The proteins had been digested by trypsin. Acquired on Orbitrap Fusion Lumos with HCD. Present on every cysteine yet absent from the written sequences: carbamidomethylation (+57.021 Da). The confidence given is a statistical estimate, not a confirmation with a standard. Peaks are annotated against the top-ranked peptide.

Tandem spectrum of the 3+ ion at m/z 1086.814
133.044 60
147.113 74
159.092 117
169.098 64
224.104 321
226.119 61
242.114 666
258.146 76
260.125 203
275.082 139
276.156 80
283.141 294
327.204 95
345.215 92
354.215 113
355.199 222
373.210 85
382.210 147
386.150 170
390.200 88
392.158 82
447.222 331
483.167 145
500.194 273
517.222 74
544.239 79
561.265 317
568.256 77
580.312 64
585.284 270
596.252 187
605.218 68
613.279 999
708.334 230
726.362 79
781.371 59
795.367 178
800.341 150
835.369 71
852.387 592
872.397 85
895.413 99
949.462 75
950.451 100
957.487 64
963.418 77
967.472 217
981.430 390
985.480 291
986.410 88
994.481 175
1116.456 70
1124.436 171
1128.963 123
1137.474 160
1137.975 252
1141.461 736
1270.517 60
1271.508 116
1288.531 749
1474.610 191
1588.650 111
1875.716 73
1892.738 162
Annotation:
147.113	y1 +K
276.156	y2 +E
390.200	y3 +N
447.222	y4 +G
561.265	y5 +N
708.334	y6 +F
795.367	y7 +S
852.387	y8 +G
981.430	y9 +E
1141.461	y10 +C
1288.531	y11 +F
1474.610	y12 +W
1588.650	y13 +N
1892.738	y16 +GSC
1137.474	y20++
260.125	b3 +GTT
373.210	b4 +L
872.397	b9
985.480	b10 +I
258.146	y2-H2O
544.239	y5-NH3
835.369	y8-NH3
963.418	y9-H2O
1124.436	y10-NH3
1270.517	y11-H2O
1271.508	y11-NH3
1875.716	y16-NH3
1128.963	y20-NH3++
242.114	b3-H2O
355.199	b4-H2O
580.312	b7-H2O
967.472	b10-H2O
345.215	a4
957.487	a10
169.098	PA internal
226.119	PGA internal
275.082	CN internal
283.141	PAN internal
382.210	PANV internal
386.150	PGAC internal
500.194	PGACN internal
613.279	PGACNI internal
133.044	immonium C(cam)
159.092	immonium W
1137.975	y20++ isotope
Sequence: GTTLPGACNIPANVGSCNWFCEGSFNGNEK - very strong
Modified residues: only the fixed ones
Formula: C137H204N40O47S3
Monoisotopic mass: 3257.3965 Da
Explained intensity: 81%
Neutral mass: 3257.420 Da
Residues whose order the peaks leave open: G1-T3, P5-N9, P11-V14, G15-C17